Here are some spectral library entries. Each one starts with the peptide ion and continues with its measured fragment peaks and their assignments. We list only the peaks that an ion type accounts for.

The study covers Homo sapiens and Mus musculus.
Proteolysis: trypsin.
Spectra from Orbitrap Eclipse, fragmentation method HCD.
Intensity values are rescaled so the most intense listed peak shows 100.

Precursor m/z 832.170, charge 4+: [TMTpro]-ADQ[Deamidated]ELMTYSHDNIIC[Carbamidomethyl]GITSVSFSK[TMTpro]
BEGIN PEAKS
120.081 [21] (immonium F)
136.075 [9] (immonium Y)
187.108 [5] (int. SV)
215.139 [6] (int. IT)
218.059 [10] (int. C[Carbamidomethyl]G)
253.093 [4] (int. HD)
305.214 [15] (tag ion)
331.143 [5] (int. IC[Carbamidomethyl]G)
376.252 [5] (b1)
451.320 [41] (y1)
491.279 [10] (b2)
538.352 [48] (y2)
620.321 [7] (b3)
685.420 [25] (y3)
749.363 [25] (b4)
772.452 [40] (y4)
798.862 [38] (b11 2+)
846.878 [10] (b12-H2O 2+)
855.883 [100] (b12 2+)
862.447 [21] (b5)
903.419 [7] (b13-H2O 2+)
912.425 [60] (b13 2+)
960.461 [5] (b14-NH3 2+)
968.967 [14] (b14 2+)
993.487 [13] (b6)
1076.520 [8] (b7-H2O)
1077.496 [10] (b16 2+)
1094.535 [10] (b7)
1239.588 [7] (b8-H2O)
1257.599 [5] (b8)
1326.619 [6] (b9-H2O)
1344.631 [8] (b9)
END PEAKS
Match confidence: near certain